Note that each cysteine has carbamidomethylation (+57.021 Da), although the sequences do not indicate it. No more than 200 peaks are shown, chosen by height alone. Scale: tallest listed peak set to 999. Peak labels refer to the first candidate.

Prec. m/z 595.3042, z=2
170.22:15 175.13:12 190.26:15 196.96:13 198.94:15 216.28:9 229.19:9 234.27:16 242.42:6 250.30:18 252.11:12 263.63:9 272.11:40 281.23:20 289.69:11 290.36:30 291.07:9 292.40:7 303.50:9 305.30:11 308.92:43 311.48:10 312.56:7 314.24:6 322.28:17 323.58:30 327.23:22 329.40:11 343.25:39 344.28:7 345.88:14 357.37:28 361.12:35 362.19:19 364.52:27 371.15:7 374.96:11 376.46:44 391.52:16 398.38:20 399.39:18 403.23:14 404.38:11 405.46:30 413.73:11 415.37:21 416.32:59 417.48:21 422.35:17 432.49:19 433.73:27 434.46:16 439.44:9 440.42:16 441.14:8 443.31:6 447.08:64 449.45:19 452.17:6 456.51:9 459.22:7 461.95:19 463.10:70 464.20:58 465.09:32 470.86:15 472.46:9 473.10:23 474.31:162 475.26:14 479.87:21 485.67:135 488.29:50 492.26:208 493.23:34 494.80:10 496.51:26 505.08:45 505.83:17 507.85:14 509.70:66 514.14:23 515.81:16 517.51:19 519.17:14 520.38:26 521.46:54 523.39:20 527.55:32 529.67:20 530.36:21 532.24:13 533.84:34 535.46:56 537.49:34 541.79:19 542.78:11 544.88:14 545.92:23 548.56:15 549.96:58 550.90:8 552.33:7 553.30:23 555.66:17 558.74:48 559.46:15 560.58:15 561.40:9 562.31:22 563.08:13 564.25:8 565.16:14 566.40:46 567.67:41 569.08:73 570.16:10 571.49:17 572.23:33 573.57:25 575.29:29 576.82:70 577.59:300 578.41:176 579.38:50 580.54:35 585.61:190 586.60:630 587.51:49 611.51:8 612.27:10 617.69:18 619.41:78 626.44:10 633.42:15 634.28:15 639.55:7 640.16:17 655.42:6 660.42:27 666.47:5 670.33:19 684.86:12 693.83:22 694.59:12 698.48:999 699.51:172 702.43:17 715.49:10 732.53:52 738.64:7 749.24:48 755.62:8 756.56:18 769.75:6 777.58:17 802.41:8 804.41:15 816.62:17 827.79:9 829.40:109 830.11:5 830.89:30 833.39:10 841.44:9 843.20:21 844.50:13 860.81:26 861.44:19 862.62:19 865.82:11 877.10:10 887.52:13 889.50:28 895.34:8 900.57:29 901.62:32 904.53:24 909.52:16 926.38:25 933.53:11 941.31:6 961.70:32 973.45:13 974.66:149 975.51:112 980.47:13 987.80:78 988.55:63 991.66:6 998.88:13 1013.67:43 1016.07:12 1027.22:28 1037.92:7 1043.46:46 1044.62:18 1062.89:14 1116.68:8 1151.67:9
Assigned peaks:
b3-H2O 272.11
b4-H2O 343.25
b4 361.12
b5-H2O 474.31
b5-H2O 13C 475.26
y4 488.29
b5 492.26
b5 13C 493.23
p-H2O++ 586.60
y6 698.48
y6 13C 699.51
y7 829.40
y8 900.57
b9-H2O 926.38
b10 1043.46
b10 13C 1044.62
Call: MASAMPLNQVK (0.98)
Modified residues: none | Chemical formula: C50H88N14O15S2 | Calculated monoisotopic mass: 1188.5995 Da | Bonds covered: 5 of 10 | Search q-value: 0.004 | Organism: Serendipita vermifera | Residues the ladder does not order: M1-S3, P6-L7, N8-V10

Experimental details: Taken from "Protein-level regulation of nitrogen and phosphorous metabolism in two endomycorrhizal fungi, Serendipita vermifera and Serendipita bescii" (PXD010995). Taxonomy: Serendipita vermifera MAFF 305830. The sample: method: 2D LC-MS/MS, LTQ Orbitrap. Proteins were cut into peptides with trypsin. Fragment tolerance: 0.5 m/z.